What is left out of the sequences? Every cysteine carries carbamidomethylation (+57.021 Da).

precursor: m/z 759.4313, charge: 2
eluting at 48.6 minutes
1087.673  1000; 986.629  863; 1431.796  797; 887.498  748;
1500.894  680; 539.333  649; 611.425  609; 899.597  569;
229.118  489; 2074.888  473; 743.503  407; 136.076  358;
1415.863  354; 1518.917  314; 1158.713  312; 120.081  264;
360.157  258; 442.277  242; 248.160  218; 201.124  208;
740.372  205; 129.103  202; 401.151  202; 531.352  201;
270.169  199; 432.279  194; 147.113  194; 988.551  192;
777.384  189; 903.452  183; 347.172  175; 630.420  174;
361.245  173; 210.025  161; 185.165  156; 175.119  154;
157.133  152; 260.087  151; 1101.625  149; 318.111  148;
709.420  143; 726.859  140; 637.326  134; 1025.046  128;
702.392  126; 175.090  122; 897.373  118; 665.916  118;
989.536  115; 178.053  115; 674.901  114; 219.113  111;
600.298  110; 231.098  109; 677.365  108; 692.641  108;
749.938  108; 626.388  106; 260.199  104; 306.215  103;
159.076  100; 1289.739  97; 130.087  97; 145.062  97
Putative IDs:
1. LDMATSGVIVVALTK (99%)
Chemical formula: C67H120N16O21S
Calculated monoisotopic mass: 1516.8535 Da
Error: -3.6 ppm
Cleavages seen: 12 of 14
Stretches of unproven order: L1-D2, G7-V8
Peak annotations: {"1087.673": "y11", "986.629": "y10", "899.597": "y9", "229.118": "b2", "743.503": "y7", "1158.713": "y12", "360.157": "b3", "248.160": "y2", "201.124": "a2", "129.103": "y1-H2O", "531.352": "y5", "432.279": "y4", "147.113": "y1", "630.420": "y6", "361.245": "y3", "318.111": "int DMA", "1289.739": "y13", "130.087": "y1-NH3"}

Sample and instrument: Protein cleavage by trypsin. Spectrometer: Q Exactive Plus.